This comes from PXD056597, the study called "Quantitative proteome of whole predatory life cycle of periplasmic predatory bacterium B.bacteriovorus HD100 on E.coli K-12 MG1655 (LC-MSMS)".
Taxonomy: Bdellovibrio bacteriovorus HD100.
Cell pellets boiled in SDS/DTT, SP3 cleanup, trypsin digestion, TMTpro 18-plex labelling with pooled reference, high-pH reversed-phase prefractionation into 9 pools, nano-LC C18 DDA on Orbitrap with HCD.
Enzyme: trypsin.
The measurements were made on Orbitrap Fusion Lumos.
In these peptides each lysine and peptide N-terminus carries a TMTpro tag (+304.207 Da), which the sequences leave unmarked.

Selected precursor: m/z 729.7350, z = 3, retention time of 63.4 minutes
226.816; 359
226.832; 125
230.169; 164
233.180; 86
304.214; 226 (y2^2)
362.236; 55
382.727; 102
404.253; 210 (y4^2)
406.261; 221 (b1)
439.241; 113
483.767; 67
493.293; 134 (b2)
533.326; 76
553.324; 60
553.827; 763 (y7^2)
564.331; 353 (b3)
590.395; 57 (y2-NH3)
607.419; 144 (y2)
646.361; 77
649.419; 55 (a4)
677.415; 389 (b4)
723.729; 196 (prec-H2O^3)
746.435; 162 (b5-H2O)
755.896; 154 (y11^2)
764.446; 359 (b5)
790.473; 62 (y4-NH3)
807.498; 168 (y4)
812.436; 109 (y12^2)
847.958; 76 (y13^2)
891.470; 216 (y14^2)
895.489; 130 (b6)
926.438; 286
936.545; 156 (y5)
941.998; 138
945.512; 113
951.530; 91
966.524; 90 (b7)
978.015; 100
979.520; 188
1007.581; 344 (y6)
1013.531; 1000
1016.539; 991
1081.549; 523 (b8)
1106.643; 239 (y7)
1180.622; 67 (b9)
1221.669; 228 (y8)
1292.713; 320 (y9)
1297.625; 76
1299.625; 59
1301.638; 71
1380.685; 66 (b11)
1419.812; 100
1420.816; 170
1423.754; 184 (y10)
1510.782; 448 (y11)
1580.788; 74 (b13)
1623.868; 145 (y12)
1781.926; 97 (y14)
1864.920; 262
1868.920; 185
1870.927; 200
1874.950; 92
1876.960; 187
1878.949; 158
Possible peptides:
1. TSALSMADVAEAEKR: 99%
Molecular formula: C80[13C]14H161N21[15N]4O31S; Bonds covered: 12 of 14; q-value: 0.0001; Source protein: FHA domain-containing protein (Bd0473, Q6MQJ3); Protein positions: 244-258; Species: Bdellovibrio bacteriovorus; Observed mass: 2186.183 Da; Order taken from the database: A12-E13, K14-R15